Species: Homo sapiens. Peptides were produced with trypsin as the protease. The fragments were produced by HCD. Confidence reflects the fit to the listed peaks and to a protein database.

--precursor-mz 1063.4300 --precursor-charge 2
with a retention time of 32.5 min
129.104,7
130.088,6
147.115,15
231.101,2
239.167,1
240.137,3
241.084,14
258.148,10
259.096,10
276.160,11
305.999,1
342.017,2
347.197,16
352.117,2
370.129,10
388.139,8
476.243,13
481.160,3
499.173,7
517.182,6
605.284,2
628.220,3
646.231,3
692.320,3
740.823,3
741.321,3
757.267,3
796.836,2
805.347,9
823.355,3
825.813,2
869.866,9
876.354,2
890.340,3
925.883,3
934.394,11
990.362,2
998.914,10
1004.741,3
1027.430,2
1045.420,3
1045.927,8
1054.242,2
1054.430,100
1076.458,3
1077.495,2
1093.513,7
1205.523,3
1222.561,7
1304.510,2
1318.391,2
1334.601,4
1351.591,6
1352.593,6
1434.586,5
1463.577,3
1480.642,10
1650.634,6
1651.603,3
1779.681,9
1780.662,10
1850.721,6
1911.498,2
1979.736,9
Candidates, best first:
1. EEEEEEEENRMSEEAEK - 99%
Elemental formula: C82H128N22O42S | Calculated monoisotopic mass: 2124.8277 Da | Precursor mass error: +8.3 ppm | Intensity explained: 85% | Protein's organism: Homo sapiens | Measured neutral mass: 2124.845 Da | Residues whose order the peaks leave open: N9-R10
Explained peaks:
y1+ 147.115
y2+ 276.160
y3+ 347.197
y4+ 476.243
y5+ 605.284
y6+ 692.320
y7+ 823.355
y9+ 1093.513
y10+ 1222.561
y11+ 1351.591
y12+ 1480.642
y12++ 740.823
y13++ 805.347
y14++ 869.866
y15++ 934.394
y16++ 998.914
b2+ 259.096
b3+ 388.139
b4+ 517.182
b5+ 646.231
b13+ 1650.634
b13++ 825.813
b14+ 1779.681
b14++ 890.340
b15+ 1850.721
b16+ 1979.736
b16++ 990.362
y1-H2O+ 129.104
y1-NH3+ 130.088
y2-H2O+ 258.148
y10-NH3+ 1205.523
y13-NH3++ 796.836
y15-NH3++ 925.883
b2-H2O+ 241.084
b3-H2O+ 370.129
b4-H2O+ 499.173
b5-H2O+ 628.220
b6-H2O+ 757.267
a2+ 231.101
precursor-H2O++ 1054.430
y12++ 13C 741.321
y11+ 13C 1352.593